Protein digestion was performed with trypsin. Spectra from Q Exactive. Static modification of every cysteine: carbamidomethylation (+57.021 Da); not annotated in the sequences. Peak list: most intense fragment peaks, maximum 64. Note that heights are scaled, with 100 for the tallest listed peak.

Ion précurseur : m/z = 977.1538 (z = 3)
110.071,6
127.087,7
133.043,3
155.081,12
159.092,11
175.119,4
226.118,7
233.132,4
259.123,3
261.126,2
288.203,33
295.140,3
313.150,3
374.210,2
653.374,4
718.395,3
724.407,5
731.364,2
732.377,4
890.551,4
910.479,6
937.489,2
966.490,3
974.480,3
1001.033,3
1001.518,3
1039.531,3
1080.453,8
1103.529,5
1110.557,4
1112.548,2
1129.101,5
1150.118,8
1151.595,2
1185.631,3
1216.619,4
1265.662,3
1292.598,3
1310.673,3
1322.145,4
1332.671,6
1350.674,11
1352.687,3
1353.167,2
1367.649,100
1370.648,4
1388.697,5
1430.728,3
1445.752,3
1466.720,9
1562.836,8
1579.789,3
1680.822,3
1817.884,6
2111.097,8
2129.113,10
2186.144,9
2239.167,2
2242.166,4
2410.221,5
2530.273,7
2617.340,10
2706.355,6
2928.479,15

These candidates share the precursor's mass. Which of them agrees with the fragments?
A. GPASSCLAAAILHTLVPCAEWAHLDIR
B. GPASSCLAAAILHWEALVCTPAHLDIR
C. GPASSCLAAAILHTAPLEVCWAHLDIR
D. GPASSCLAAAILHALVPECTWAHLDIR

Selected: A, GPASSCLAAAILHTLVPCAEWAHLDIR. b and y ion matches: 26 for A, 17 for B, 20 for C and 18 for D.

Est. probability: 0.90
Ion assignments: 175.12 (y1), 288.20 (y2), 653.37 (y5), 724.41 (y6), 910.48 (y7), 1039.53 (y8), 1110.56 (y9), 1367.65 (y11), 1466.72 (y12), 1579.79 (y13), 1680.82 (y14), 1817.88 (y15), 2186.14 (y19), 1129.10 (y20 2+), 1185.63 (y21 2+), 2530.27 (y22), 1265.66 (y22 2+), 2617.34 (y23), 1352.69 (y24 2+), 155.08 (b2), 226.12 (b3), 313.15 (b4), 1350.67 (b14), 732.38 (b15 2+), 1562.84 (b16), 1103.53 (b21 2+), 2239.17 (y20-H2O), 295.14 (b4-H2O), 1332.67 (b14-H2O), 1445.75 (b15-H2O), 127.09 (a2), 110.07 (imm H), 133.04 (imm C(cam)), 159.09 (imm W)